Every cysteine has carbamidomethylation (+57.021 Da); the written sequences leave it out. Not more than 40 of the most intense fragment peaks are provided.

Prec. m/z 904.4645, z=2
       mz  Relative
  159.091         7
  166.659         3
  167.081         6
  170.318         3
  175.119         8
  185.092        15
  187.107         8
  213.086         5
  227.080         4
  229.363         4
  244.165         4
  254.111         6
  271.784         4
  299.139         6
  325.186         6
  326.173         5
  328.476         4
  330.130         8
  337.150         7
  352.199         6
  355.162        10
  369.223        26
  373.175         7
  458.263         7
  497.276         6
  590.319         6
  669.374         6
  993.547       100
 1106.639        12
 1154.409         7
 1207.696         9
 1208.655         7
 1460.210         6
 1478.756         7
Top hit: DVDPSSTLPLNATQPPR - 99%
Modified residues: none; Formula: C77H126N22O28; Theoretical neutral mass: 1806.9112 Da; Error: +1.8 ppm; Matched intensity: 66%; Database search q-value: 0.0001; Protein match: D-lactate dehydrogenase (cytochrome) (MMYC01_208173, A0A175VVR3); Protein positions: 114-130; Species: Madurella mycetomatis; Observed mass: 1806.914 Da; Order taken from the database: D1-D3, P4-S6, P9-N11, A12-T13
Fragment assignments: int PS-H2O at 167.08 | y1 at 175.12 | int PS at 185.09 | a2 at 187.11 | int DP at 213.09 | int PLN at 325.19 | b3 at 330.13 | y3-NH3 at 352.20 | y3 at 369.22 | y4 at 497.28 | y6 at 669.37 | y9 at 993.55 | y10 at 1106.64 | y11 at 1207.70

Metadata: Derived from Madurella mycetomatis. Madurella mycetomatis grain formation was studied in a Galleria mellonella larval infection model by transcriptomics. Mycelia grown 7 days in iron-deplete medium, ground in liquid nitrogen, SDS lysis, FASP tryptic digest; 250 ng peptides on Dionex RSLCnano with Q Exactive, 2 h 13 min gradient, Top15 DDA; Proteome Discoverer search. Sample details: strain: MM55; material: mycelia; treatment: iron limitation; time: 7 days; medium: iron-deplete yeast nitrogen base with glucose and glutamine, pH 6.5; extract: SDS lysate, FASP tryptic digest. Proteins were proteolysed with trypsin. Fragmentation by HCD; spectra measured on Q Exactive.